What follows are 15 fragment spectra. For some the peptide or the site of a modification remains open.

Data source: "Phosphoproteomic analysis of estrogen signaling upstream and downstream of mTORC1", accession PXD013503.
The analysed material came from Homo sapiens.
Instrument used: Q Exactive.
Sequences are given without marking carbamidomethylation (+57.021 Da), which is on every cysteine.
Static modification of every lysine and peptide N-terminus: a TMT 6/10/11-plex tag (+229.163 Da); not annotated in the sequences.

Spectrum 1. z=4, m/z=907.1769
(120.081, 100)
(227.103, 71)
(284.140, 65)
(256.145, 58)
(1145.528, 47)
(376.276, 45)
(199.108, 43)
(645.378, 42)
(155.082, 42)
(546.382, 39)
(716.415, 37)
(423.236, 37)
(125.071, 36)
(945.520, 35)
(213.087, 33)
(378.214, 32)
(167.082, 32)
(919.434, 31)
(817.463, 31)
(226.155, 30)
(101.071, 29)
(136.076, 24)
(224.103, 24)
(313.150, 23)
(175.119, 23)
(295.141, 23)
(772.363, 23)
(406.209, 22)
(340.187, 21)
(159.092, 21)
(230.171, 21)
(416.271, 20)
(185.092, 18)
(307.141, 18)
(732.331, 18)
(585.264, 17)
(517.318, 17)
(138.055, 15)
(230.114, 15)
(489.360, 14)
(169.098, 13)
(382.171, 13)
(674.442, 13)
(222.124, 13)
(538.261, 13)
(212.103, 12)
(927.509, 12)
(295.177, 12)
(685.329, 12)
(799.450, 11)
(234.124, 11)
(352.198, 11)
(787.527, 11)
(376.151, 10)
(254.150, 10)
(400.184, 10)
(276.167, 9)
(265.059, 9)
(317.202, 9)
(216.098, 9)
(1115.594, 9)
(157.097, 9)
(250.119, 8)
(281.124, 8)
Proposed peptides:
  SVTQATQTS(+79.97)PGVPWPSQSANFPEFSFDFTR, 85%
  SVTQATQT(+79.97)SPGVPWPSQSANFPEFSFDFTR, 5%
  SVTQATQTSPGVPWPS(+79.97)QSANFPEFSFDFTR, 5%
Same sequence; the site is what is uncertain.
Backbone bonds with an ion: 15 of 29; Source protein: Bridge-like lipid transfer protein family member 3B (BLTP3B, A0JNW5); Species: Homo sapiens
Interpreted peaks (best match):
175.119  y1+
276.167  y2+
423.236  y3+
538.261  y4+
685.329  y5+
772.363  y6+
919.434  y7+
1145.528  y9+
317.202  b1+
416.271  b2+
517.318  b3+
645.378  b4+
716.415  b5+
817.463  b6+
945.520  b7+
406.209  y3-NH3+
799.450  b6-H2O+
927.509  b7-H2O+
1115.594  b9-H3PO4+
254.150  PGV internal
295.141  PSQ-H2O internal
313.150  PSQ internal
382.171  FSF internal
400.184  PSQS internal
585.264  PSQSAN internal
101.071  imm(Q)
120.081  imm(F)
159.092  imm(W)
230.171  intact tag

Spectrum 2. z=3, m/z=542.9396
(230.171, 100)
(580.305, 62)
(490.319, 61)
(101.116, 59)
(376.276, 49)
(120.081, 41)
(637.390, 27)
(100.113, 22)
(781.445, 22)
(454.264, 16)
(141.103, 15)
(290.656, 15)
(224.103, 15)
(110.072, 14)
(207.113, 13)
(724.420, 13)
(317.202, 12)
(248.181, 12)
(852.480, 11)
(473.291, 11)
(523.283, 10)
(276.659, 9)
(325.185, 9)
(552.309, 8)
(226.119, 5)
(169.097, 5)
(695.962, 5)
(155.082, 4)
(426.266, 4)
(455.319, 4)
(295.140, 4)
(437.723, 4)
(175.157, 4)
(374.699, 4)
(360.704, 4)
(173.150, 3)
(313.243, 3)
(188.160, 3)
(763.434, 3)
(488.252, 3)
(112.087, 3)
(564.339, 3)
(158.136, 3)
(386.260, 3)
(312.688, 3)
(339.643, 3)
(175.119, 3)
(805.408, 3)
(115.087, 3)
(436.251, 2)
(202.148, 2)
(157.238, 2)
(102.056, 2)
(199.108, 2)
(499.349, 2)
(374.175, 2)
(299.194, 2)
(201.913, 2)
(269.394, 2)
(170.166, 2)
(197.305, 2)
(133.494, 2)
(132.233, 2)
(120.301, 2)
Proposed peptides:
  SHS(+79.97)GPAGSFNK, 99%
Backbone bonds with an ion: 9 of 10; Source protein: ERBB receptor feedback inhibitor 1 (ERRFI1, Q9UJM3); Species: Homo sapiens
Interpreted peaks:
376.276  y1+
490.319  y2+
637.390  y3+
724.420  y4+
781.445  y5+
852.480  y6+
317.202  b1+
454.264  b2+
339.643  b4++
473.291  y2-NH3+
763.434  y5-H2O+
436.251  b2-H2O+
523.283  b3-H3PO4+
580.305  b4-H3PO4+
290.656  b4-H3PO4++
374.699  b6-H3PO4++
805.408  b7-H3PO4+
426.266  a2+
141.103  PA-CO internal
155.082  GP internal
169.097  PA internal
226.119  GPA internal
110.072  imm(H)
120.081  imm(F)
230.171  intact tag

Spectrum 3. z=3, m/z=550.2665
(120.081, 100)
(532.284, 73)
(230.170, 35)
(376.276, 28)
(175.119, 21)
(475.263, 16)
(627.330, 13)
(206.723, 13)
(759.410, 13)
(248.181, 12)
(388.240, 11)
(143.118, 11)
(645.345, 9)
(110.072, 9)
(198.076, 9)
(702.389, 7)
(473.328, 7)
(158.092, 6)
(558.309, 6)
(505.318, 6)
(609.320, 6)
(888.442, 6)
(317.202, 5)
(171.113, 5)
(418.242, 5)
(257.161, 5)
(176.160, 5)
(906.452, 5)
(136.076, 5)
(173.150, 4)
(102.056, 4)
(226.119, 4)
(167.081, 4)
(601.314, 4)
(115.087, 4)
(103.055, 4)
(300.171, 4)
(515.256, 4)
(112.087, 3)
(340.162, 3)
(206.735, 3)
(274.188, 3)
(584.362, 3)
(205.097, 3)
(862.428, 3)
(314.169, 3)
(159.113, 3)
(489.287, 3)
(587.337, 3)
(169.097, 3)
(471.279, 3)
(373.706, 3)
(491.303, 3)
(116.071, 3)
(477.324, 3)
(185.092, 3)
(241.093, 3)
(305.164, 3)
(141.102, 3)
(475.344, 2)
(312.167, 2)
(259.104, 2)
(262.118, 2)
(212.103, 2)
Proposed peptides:
  SATS(+79.97)SFGGLGGGSVR, 60%
  SATSS(+79.97)FGGLGGGSVR, 35%
Same sequence; the site is what is uncertain.
Source protein: Keratin, type I cytoskeletal 19 (KRT19, P08727); Species: Homo sapiens
Interpreted peaks (best match):
175.119  y1+
274.188  y2+
418.242  y4+
475.263  y5+
532.284  y6+
702.389  y8+
759.410  y9+
317.202  b1+
388.240  b2+
489.287  b3+
158.092  y1-NH3+
257.161  y2-NH3+
515.256  y6-NH3+
471.279  b3-H2O+
558.309  b4-H3PO4+
143.118  GL-CO internal
171.113  GL internal
205.097  FG internal
259.104  GGGS internal
262.118  FGG internal
112.087  imm(R-NH3)
120.081  imm(F)
230.170  intact tag

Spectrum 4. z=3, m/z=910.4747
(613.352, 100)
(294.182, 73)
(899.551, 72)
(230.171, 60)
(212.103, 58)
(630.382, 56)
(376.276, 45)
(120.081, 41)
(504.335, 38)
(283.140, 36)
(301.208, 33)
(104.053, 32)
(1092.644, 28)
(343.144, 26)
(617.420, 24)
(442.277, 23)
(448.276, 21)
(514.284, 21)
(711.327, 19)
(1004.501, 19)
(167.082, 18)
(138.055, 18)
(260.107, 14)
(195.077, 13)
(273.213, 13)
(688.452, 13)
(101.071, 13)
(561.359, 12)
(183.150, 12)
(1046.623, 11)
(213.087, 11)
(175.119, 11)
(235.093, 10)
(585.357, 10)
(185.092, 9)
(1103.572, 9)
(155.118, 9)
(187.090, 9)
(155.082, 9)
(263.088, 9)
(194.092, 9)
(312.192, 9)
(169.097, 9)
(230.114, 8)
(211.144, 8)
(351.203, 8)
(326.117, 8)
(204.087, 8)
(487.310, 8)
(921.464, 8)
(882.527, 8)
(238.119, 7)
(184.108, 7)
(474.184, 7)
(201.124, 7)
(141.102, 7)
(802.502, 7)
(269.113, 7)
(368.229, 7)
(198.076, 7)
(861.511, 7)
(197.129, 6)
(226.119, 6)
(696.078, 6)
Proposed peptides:
  SQS(+79.97)VPLTVMMQTAFPNALQK, 90%
  S(+79.97)QSVPLTVMMQTAFPNALQK, 5%
Same sequence; the site is what is uncertain.
Backbone bonds with an ion: 9 of 19; Source protein: DNA-binding protein RFX7 (RFX7, Q2KHR2); Species: Homo sapiens
Interpreted peaks (best match):
376.276  y1+
504.335  y2+
617.420  y3+
688.452  y4+
802.502  y5+
899.551  y6+
1046.623  y7+
711.327  b4+
921.464  b6+
487.310  y2-NH3+
882.527  y6-NH3+
514.284  b3-H3PO4+
613.352  b4-H3PO4+
1004.501  b7-H2O+
1103.572  b8-H2O+
283.140  PNA internal
294.182  PLT-H2O internal
312.192  PLT internal
101.071  imm(Q)
104.053  imm(M)
120.081  imm(F)
230.171  intact tag

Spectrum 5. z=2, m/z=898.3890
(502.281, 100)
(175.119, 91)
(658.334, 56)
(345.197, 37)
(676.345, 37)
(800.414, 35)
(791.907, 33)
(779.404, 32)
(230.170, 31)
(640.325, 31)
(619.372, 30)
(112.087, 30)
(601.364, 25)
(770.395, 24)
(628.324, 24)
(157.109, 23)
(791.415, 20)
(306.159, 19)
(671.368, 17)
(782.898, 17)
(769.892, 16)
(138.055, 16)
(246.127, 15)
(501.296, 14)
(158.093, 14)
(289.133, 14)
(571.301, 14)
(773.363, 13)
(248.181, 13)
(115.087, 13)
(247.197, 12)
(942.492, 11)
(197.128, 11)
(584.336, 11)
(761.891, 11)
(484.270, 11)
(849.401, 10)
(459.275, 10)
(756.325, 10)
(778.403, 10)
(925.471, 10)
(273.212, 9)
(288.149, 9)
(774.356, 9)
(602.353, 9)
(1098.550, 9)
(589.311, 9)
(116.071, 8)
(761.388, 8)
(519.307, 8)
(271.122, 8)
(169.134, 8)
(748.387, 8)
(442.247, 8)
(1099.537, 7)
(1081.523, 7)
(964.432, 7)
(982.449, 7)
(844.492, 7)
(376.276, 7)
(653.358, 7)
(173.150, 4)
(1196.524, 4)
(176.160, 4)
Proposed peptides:
  DRTS(+79.97)RDSS(+79.97)PVMR, 70%
  DRT(+79.97)SRDSS(+79.97)PVMR, 15%
  DRTS(+79.97)RDS(+79.97)SPVMR, 10%
Same sequence; the site is what is uncertain.
Source protein: Retinoblastoma-like protein 2 (RBL2, Q08999); Species: Homo sapiens
Interpreted peaks (best match):
175.119  y1+
306.159  y2+
502.281  y4+
756.325  y6+
345.197  b1+
501.296  b2+
602.353  b3+
157.109  y1-H2O+
158.093  y1-NH3+
288.149  y2-H2O+
289.133  y2-NH3+
571.301  y5-H3PO4+
658.334  y6-H3PO4+
773.363  y7-H3PO4+
484.270  b2-NH3+
584.336  b3-H2O+
671.368  b4-H3PO4+
942.492  b6-H3PO4+
1196.524  b8-H3PO4+
849.401  p-H3PO4++
169.134  PV-CO internal
197.128  PV internal
112.087  imm(R-NH3)
230.170  intact tag
774.356  y7-H3PO4+ iso1

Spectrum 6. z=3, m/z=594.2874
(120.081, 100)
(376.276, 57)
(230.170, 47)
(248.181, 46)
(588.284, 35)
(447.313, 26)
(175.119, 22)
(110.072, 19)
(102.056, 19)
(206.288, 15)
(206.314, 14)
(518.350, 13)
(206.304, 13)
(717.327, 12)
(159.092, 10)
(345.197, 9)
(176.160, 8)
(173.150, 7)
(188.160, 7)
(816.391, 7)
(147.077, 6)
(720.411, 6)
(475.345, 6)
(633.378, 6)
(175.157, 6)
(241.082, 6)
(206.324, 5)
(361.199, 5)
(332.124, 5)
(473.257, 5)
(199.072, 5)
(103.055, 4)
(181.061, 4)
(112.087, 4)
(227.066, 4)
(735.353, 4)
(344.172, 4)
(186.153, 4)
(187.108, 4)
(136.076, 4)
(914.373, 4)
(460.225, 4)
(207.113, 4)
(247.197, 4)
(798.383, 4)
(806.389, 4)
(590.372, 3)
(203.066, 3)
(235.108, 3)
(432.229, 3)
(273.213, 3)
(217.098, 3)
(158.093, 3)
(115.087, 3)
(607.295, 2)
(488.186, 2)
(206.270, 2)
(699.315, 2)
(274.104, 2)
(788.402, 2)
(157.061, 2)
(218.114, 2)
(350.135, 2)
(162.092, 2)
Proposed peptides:
  DSSS(+79.97)EVFSDAAK, 60%
  DSS(+79.97)SEVFSDAAK, 40%
Same sequence; the site is what is uncertain.
Source protein: Rho GTPase-activating protein 21 (ARHGAP21, Q5T5U3); Species: Homo sapiens
Interpreted peaks (best match):
376.276  y1+
447.313  y2+
518.350  y3+
633.378  y4+
720.411  y5+
345.197  b1+
432.229  b2+
914.373  b6+
717.327  b5-H3PO4+
816.391  b6-H3PO4+
588.284  p-H2O+++
203.066  SD internal
207.113  FS-CO internal
217.098  FS-H2O internal
235.108  FS internal
274.104  SDA internal
332.124  FSD-H2O internal
350.135  FSD internal
102.056  imm(E)
120.081  imm(F)
230.170  intact tag

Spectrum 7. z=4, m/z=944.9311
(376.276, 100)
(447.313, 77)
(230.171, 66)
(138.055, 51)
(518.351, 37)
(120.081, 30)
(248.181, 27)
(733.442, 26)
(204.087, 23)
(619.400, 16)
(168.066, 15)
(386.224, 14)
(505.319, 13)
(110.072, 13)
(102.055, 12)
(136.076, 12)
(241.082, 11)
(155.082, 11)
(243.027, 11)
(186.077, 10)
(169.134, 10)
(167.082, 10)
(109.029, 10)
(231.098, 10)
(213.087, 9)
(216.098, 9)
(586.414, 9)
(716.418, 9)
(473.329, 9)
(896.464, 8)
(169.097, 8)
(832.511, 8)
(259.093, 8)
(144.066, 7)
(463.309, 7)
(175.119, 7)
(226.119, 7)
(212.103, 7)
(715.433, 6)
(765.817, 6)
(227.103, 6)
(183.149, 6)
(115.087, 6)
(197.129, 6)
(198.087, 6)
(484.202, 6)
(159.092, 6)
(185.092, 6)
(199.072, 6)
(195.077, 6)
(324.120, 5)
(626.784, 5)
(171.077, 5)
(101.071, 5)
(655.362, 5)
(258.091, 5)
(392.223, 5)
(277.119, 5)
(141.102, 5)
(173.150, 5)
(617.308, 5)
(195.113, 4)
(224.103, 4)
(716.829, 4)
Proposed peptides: no reliable match

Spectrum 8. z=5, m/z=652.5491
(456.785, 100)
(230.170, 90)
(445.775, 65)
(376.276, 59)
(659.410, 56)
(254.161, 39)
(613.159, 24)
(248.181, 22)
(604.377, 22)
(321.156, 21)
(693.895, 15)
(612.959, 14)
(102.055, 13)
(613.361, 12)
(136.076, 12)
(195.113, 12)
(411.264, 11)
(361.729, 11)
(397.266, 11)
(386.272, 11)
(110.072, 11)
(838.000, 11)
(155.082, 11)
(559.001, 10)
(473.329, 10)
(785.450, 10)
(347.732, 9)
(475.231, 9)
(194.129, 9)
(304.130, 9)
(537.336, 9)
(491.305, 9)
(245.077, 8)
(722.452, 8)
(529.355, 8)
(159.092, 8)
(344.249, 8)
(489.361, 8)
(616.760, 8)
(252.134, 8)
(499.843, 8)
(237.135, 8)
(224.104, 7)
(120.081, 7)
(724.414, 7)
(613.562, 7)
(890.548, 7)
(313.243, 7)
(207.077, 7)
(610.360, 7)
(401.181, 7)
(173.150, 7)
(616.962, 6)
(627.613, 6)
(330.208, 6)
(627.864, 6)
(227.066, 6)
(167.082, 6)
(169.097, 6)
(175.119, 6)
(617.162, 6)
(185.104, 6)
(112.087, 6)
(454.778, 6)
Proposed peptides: unknown

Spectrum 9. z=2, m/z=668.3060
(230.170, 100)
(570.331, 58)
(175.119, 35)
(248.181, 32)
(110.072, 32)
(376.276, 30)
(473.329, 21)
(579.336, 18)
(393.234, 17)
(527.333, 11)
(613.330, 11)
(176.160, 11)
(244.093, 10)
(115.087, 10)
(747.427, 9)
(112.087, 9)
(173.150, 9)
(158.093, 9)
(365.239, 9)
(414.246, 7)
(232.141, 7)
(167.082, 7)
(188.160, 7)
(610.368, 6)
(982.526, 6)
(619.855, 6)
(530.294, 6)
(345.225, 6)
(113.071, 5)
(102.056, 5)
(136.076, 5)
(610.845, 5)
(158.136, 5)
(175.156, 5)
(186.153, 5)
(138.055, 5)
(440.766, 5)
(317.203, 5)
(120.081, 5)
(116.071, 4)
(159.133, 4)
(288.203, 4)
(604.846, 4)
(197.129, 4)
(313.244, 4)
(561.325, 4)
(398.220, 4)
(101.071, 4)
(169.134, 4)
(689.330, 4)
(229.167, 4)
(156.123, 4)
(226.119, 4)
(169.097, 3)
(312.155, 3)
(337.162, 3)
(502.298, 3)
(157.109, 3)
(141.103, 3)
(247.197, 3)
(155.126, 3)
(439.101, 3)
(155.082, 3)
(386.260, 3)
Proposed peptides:
  YHT(+79.97)LS(+79.97)LGR, 99%
Backbone bonds with an ion: 5 of 7; Source protein: Ubiquitin carboxyl-terminal hydrolase 43 (USP43, Q70EL4); Species: Homo sapiens
Interpreted peaks:
175.119  y1+
232.141  y2+
345.225  y3+
393.234  b1+
530.294  b2+
157.109  y1-H2O+
158.093  y1-NH3+
414.246  y4-H3PO4+
527.333  y5-H3PO4+
613.330  b3-H3PO4+
365.239  a1+
502.298  a2+
110.072  imm(H)
112.087  imm(R-NH3)
136.076  imm(Y)
230.170  intact tag

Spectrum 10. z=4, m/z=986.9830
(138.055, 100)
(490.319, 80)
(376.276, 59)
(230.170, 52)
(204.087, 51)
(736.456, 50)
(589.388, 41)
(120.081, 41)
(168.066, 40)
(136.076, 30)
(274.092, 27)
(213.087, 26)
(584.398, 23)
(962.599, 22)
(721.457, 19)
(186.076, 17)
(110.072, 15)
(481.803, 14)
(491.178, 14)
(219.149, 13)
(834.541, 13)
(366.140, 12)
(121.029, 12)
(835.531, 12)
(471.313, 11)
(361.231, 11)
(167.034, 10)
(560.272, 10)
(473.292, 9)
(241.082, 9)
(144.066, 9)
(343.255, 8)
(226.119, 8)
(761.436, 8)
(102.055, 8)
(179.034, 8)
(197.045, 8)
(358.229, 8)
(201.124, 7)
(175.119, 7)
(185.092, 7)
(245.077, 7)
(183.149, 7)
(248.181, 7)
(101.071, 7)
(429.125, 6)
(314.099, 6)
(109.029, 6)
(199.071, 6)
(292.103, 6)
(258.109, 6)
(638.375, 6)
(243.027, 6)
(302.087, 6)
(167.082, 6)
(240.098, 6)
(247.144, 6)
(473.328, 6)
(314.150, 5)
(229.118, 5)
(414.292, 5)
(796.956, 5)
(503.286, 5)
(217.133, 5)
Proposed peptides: unknown

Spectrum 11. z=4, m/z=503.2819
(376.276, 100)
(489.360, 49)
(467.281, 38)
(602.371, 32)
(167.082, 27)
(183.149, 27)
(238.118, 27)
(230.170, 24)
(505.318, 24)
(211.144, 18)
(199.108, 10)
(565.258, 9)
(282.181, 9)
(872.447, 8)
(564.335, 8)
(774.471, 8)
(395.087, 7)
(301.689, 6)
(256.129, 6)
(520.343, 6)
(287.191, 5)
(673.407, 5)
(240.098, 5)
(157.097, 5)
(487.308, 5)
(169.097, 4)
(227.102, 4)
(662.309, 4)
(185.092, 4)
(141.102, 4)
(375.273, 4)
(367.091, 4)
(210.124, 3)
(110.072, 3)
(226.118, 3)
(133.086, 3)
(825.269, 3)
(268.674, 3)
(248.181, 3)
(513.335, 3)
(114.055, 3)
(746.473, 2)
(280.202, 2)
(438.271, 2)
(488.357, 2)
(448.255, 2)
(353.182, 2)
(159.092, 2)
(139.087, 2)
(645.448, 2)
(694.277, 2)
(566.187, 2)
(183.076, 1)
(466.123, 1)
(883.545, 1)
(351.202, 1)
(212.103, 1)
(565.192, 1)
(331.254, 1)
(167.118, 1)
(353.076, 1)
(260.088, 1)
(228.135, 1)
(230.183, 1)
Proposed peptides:
  GPT(+79.97)PPLPSAPLAPEK, 99%
Backbone bonds with an ion: 9 of 14; Source protein: AT-rich interactive domain-containing protein 5B (ARID5B, Q14865); Species: Homo sapiens
Interpreted peaks:
376.276  y1+
505.318  y2+
602.371  y3+
301.689  y3++
673.407  y4+
883.545  y6+
287.191  b1+
565.258  b3+
662.309  b4+
872.447  b6+
487.308  y2-H2O+
467.281  b3-H3PO4+
564.335  b4-H3PO4+
774.471  b6-H3PO4+
141.102  AP-CO internal
157.097  PS-CO internal
167.082  PS-H2O internal
169.097  AP internal
183.149  PL-CO internal
185.092  PS internal
199.108  PE-CO internal
211.144  PL internal
227.102  PE internal
238.118  PSA-H2O internal
256.129  PSA internal
282.181  APL internal
353.182  PSAP internal
230.170  intact tag

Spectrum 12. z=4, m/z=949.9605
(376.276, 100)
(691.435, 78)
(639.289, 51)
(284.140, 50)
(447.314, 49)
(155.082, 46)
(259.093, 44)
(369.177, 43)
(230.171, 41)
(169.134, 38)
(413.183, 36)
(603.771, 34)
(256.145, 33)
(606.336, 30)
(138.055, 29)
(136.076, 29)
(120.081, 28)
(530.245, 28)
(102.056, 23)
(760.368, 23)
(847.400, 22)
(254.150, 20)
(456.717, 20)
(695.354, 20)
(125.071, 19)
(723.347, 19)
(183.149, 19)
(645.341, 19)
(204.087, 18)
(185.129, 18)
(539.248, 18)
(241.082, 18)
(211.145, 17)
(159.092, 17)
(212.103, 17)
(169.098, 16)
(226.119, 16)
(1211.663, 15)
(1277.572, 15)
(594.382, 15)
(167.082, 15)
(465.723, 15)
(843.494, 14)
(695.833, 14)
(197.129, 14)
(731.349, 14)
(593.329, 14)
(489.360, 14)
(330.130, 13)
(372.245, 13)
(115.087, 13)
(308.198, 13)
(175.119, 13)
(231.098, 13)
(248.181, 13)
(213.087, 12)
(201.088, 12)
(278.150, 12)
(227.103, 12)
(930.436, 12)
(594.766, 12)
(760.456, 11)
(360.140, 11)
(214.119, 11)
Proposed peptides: no confident match

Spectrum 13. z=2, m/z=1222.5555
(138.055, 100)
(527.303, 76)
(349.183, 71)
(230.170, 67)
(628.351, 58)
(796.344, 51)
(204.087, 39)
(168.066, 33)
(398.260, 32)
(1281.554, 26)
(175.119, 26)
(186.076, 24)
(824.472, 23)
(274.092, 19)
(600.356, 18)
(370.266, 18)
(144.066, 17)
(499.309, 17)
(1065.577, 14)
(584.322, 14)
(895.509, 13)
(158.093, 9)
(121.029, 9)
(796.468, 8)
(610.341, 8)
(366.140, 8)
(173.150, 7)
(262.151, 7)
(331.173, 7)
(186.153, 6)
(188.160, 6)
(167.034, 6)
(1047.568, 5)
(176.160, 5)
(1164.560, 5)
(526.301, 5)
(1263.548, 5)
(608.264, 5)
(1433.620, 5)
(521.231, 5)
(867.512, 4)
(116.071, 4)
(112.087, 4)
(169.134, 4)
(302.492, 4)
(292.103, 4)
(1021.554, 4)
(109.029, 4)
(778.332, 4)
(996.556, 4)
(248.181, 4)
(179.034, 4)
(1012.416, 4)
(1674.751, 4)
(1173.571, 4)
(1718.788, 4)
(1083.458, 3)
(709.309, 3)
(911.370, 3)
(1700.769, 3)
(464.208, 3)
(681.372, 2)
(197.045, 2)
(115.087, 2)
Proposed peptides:
  PAETPVATS(+79.97)PTATDSTSGDSSR, 98%
Backbone bonds with an ion: 18 of 21; Source protein: UV excision repair protein RAD23 homolog B (RAD23B, P54727); Species: Homo sapiens
Interpreted peaks:
175.119  y1+
262.151  y2+
349.183  y3+
464.208  y4+
521.231  y5+
608.264  y6+
709.309  y7+
796.344  y8+
911.370  y9+
1012.416  y10+
1083.458  y11+
1281.554  y13+
398.260  b2+
527.303  b3+
628.351  b4+
824.472  b6+
895.509  b7+
996.556  b8+
158.093  y1-NH3+
331.173  y3-H2O+
778.332  y8-H2O+
1263.548  y13-H2O+
1718.788  y18-H3PO4+
610.341  b4-H2O+
1065.577  b9-H3PO4+
370.266  a2+
499.309  a3+
600.356  a4+
796.468  a6+
867.512  a7+
1173.571  p-H3PO4++
112.087  imm(R-NH3)
230.170  intact tag

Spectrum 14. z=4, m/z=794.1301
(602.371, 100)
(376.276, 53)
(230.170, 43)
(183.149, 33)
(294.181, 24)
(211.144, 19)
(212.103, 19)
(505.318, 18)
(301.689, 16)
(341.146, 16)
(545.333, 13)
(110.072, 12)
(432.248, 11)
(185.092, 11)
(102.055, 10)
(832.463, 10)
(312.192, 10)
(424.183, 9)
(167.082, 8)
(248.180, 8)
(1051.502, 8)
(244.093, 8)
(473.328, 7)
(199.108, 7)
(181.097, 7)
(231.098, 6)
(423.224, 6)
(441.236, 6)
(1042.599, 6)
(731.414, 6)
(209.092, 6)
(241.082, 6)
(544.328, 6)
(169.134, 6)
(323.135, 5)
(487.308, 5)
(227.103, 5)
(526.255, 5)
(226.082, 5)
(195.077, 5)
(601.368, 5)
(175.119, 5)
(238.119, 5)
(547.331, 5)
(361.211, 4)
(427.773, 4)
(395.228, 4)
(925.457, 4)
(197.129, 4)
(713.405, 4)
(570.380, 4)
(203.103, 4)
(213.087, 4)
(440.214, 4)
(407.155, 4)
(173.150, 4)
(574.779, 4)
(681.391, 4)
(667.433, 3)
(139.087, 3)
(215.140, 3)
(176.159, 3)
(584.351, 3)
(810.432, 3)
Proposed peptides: no peptide assigned

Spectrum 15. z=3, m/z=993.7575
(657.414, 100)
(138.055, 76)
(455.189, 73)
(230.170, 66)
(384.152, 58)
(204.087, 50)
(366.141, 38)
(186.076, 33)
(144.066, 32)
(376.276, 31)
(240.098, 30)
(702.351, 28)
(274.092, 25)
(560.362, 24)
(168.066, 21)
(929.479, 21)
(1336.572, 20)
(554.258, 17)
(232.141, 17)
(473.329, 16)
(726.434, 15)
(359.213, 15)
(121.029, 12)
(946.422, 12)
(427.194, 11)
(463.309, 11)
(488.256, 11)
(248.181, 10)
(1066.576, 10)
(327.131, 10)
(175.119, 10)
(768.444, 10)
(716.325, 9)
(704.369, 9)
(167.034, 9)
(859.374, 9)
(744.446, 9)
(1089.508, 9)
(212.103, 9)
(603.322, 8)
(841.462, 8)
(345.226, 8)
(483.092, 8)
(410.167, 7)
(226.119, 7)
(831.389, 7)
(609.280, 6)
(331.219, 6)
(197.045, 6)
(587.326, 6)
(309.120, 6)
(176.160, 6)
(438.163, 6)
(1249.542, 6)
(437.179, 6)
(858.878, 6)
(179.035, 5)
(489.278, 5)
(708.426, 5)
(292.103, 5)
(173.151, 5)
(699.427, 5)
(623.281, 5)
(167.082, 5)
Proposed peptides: unassigned